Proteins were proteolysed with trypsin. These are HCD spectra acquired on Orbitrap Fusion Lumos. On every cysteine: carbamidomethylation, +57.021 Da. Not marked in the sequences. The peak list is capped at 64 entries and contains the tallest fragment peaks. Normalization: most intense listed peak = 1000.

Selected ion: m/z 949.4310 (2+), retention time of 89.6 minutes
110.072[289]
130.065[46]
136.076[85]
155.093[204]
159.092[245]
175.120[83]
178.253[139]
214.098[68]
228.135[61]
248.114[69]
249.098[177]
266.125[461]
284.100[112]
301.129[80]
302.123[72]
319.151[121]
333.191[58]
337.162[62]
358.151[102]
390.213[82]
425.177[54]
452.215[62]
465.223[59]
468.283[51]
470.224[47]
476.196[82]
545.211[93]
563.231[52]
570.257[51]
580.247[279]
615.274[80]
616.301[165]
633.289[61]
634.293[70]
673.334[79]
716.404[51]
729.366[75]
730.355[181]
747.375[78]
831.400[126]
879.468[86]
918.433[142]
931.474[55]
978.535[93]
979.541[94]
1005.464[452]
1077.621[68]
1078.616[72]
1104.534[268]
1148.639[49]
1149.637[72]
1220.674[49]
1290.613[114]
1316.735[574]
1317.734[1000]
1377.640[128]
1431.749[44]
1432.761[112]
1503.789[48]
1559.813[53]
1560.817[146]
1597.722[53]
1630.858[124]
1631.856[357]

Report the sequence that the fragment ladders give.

A neutral mass of 1896.847 Da follows from the precursor at m/z 949.4310 with charge 2+.

With water plus a proton (19.018) as the starting point, the y ladder from the C-terminus reads:
y2 333.191: +314.173 = possibly K + W (order not shown)
y3 390.213: +57.022 = G
y5 616.301: +226.088 = possibly E + P (order not shown)
y6 673.334: +57.033 = G
y7 730.355: +57.021 = G
y8 831.400: +101.045 = T
y9 918.433: +87.033 = S
y10 1005.464: +87.031 = S
y11 1104.534: +99.070 = V
y12 1290.613: +186.079 = W
y13 1377.640: +87.027 = S
y15 1597.722: +220.082 = possibly G + Y (order not shown)
How far from the last y ion to MH+? 300.13 = possibly H + Y, or N + W (order not shown)

Reading the b ions from the N-terminus, with a proton (1.007) as the start:
b2 301.129: +300.122 = possibly H + Y, or N + W (order not shown)
b3 358.151: +57.022 = G

From b 358.151, y 1377.640 and the neutral mass: 163.07 = Y

So far the sequence reads [300.122]GYSWVSSTGG[226.088]G[314.173], with masses in place of the unread parts.

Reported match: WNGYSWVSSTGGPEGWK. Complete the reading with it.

300.122 Da is WN, whose residues add up to 300.122.
226.088 Da is PE, whose residues add up to 226.095.
314.173 Da is WK, whose residues add up to 314.174.
The whole peptide comes to 1896.843 Da, against 1896.847 measured.

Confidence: 99%
Ion assignments:
- y10, 1005.46
- y11, 1104.53
- imm W, 159.09
- y7, 730.36
- y5, 616.30
- y9, 918.43
- y13, 1377.64
- y8, 831.40
- y12, 1290.61
- b2-NH3, 284.10
- b3, 358.15
- imm Y, 136.08
- y3, 390.21
- b2, 301.13
- y6, 673.33
- y2, 333.19
- y15, 1597.72